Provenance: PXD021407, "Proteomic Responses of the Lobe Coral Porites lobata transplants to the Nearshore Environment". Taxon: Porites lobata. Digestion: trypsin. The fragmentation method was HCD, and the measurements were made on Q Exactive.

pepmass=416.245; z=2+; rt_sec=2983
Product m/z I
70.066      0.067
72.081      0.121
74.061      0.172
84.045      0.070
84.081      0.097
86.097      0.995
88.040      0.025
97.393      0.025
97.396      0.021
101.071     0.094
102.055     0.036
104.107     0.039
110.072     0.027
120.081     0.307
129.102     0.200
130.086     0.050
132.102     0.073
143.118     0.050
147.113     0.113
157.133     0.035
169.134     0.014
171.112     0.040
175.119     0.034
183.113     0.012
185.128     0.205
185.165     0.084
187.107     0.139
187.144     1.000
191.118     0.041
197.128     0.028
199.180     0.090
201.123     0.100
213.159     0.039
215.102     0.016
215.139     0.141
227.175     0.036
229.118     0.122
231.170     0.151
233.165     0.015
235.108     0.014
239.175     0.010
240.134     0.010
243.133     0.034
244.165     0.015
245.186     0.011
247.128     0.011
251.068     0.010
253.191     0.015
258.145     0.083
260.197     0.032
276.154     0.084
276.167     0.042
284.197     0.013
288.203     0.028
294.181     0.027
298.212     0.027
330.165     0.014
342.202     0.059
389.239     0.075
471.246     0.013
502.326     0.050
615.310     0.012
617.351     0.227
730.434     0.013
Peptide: TLDLLEK - confident
Calculated mass: 830.4749 Da
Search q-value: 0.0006
Protein match: FERM domain-containing protein (PLOB_00020032, A0ABN8RI99)
Location: 46-52
Precursor neutral mass: 830.475 Da
Order not shown by the fragments: none
What each peak is: 74.061 a1, 84.045 imm E-H2O, 84.081 imm K-NH3, 86.097 imm L/I, 88.040 imm D, 102.055 imm E, 129.102 y1-H2O, 130.086 y1-NH3, 147.113 y1, 187.144 a2, 197.128 b2-H2O, 199.180 int LL-CO, 201.123 int LD-CO, 215.139 b2, 227.175 int LL, 229.118 int LD, 243.133 int LE, 258.145 y2-H2O, 276.154 y2, 330.165 b3, 342.202 int LDL, 389.239 y3, 471.246 int DLLE, 502.326 y4, 617.351 y5, 730.434 y6